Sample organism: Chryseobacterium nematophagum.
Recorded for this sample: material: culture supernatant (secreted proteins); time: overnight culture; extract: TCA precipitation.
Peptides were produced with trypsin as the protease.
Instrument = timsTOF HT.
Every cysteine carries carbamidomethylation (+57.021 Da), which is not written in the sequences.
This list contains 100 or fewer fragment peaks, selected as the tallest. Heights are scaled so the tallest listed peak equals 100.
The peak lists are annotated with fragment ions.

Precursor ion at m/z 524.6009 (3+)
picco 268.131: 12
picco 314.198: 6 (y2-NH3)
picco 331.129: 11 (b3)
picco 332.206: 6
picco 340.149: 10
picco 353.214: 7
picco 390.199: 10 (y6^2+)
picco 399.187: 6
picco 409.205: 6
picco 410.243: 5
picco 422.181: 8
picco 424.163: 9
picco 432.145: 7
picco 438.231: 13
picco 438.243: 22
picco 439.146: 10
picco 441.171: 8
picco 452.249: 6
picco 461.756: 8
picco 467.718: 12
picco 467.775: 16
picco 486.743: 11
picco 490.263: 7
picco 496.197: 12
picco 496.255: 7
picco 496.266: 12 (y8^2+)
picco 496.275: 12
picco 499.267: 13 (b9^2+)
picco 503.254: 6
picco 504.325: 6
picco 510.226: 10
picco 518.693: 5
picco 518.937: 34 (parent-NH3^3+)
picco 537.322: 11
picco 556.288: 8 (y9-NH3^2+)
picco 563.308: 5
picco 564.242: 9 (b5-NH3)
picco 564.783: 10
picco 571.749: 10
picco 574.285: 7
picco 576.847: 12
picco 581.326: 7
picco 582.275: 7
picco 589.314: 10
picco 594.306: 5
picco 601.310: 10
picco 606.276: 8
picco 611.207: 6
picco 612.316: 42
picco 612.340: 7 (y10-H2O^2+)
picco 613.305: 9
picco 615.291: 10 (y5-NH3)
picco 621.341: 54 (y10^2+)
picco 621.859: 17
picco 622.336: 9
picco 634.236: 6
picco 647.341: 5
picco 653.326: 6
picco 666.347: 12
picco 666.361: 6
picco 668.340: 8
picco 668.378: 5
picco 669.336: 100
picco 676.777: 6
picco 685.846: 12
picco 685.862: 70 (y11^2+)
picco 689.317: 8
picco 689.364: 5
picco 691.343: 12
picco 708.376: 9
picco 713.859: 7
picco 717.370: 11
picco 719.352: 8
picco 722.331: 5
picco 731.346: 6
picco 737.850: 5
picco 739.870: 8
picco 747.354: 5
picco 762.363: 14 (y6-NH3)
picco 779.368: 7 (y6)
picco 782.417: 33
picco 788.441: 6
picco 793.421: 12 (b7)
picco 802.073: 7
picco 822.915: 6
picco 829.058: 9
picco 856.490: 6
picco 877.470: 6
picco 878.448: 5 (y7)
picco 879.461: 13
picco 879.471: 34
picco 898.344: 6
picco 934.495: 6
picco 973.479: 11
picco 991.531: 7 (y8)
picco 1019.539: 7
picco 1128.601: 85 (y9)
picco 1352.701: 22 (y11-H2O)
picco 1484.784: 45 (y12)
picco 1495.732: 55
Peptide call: SNELHIVFGEDRR
Reliability: almost certain
PTMs: none
Theoretical neutral mass: 1570.7852 Da
Precursor mass error: -2.8 ppm
Bonds covered: 8 of 12
Source protein: Ribokinase (rbsK, A0A3M7TDQ5)
Residues: 190-202
Protein's organism: Chryseobacterium nematophagum
Neutral mass: 1570.781 Da